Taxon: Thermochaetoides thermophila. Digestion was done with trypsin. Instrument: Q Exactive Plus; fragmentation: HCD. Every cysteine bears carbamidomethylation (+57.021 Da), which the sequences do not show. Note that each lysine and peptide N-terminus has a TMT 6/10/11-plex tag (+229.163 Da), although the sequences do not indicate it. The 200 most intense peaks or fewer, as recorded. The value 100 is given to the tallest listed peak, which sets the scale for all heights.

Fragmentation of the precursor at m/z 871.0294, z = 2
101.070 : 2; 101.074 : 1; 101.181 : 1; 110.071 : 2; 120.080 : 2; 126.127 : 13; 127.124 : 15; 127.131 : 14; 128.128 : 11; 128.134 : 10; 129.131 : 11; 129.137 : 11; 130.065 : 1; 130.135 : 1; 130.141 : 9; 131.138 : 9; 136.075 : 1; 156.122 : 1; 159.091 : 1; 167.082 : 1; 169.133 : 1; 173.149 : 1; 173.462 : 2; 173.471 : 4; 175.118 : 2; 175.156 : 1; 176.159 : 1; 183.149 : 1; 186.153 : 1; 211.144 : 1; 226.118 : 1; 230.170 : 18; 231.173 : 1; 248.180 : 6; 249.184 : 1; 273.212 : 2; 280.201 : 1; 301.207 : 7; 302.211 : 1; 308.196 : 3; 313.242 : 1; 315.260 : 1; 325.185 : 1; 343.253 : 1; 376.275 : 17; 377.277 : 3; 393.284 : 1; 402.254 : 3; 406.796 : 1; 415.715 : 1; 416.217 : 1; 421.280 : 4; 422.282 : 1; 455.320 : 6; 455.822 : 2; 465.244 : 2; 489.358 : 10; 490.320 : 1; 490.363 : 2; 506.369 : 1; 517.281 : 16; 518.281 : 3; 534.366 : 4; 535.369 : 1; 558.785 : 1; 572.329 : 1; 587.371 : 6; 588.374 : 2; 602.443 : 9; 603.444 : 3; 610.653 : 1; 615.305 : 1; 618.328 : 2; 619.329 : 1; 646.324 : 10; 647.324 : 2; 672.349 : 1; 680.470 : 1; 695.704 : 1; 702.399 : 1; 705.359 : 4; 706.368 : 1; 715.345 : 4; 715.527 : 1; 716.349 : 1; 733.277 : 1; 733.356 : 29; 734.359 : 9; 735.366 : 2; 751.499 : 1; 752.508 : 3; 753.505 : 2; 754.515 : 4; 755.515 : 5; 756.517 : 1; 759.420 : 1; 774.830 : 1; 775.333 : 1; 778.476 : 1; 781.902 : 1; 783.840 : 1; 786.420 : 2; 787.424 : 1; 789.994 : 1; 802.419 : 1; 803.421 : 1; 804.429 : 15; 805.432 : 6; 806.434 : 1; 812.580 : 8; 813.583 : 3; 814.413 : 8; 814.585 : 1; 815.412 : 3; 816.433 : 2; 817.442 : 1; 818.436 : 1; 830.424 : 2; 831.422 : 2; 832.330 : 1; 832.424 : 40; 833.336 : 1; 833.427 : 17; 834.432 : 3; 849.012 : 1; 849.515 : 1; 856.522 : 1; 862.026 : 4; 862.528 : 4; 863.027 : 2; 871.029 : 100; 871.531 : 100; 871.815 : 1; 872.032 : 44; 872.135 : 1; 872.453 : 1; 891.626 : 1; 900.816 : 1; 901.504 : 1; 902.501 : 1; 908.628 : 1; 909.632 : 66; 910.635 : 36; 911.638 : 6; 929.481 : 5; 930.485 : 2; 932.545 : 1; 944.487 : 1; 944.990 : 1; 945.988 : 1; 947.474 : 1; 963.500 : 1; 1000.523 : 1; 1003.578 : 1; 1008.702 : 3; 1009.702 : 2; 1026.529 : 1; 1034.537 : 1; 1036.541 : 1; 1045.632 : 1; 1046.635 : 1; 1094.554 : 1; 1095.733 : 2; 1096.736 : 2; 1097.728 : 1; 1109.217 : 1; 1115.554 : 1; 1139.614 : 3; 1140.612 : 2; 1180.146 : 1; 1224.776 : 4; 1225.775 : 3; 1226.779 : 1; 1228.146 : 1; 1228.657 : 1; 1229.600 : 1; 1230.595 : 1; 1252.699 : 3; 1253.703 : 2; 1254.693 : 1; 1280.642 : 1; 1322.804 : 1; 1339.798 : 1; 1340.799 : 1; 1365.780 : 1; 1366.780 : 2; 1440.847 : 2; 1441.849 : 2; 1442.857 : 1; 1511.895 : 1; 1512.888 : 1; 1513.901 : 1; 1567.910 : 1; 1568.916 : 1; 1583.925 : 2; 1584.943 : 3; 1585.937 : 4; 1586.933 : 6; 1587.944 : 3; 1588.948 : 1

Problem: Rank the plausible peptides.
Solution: ATDESVPPILLK - firm

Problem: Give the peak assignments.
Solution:
126.127	tag reporter
127.124	tag reporter
127.131	tag reporter
128.128	tag reporter
128.134	tag reporter
129.131	tag reporter
129.137	tag reporter
130.135	tag reporter
130.141	tag reporter
131.138	tag reporter
183.149	internal PI-CO
211.144	internal PI
230.170	cleaved tag
231.173	cleaved tag M+1
273.212	a1
301.207	b1
302.211	b1 M+1
308.196	internal PPI
376.275	y1
377.277	y1 M+1
402.254	b2
421.280	internal PPIL
422.282	internal PPIL M+1
455.320	y6²⁺
455.822	y6²⁺ M+1
489.358	y2
490.363	y2 M+1
517.281	b3
518.281	b3 M+1
534.366	internal PPILL
535.369	internal PPILL M+1
602.443	y3
603.444	y3 M+1
618.328	a4
619.329	a4 M+1
646.324	b4
647.324	b4 M+1
705.359	a5
706.368	a5 M+1
715.345	b5-H2O
715.527	y4
716.349	b5-H2O M+1
733.356	b5
734.359	b5 M+1
735.366	b5 M+2
804.429	a6
805.432	a6 M+1
806.434	a6 M+2
812.580	y5
813.583	y5 M+1
814.413	b6-H2O
814.585	y5 M+2
815.412	b6-H2O M+1
832.424	b6
833.427	b6 M+1
834.432	b6 M+2
862.026	precursor-H2O²⁺
862.528	precursor-H2O²⁺ M+1
863.027	precursor-H2O²⁺ M+2
871.029	precursor²⁺
871.531	precursor²⁺ M+1
872.032	precursor²⁺ M+2
909.632	y6
910.635	y6 M+1
911.638	y6 M+2
929.481	b7
930.485	b7 M+1
1008.702	y7
1009.702	y7 M+1
1026.529	b8
1095.733	y8
1096.736	y8 M+1
1139.614	b9
1140.612	b9 M+1
1224.776	y9
1225.775	y9 M+1
1226.779	y9 M+2
1252.699	b10
1253.703	b10 M+1
1339.798	y10
1340.799	y10 M+1
1365.780	b11
1440.847	y11
1441.849	y11 M+1
1442.857	y11 M+2

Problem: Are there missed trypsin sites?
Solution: Count: 0.

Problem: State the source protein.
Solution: AP-2 complex subunit alpha (CTHT_0005520, G0RY58, Chaetomium thermophilum), residues 939 to 950.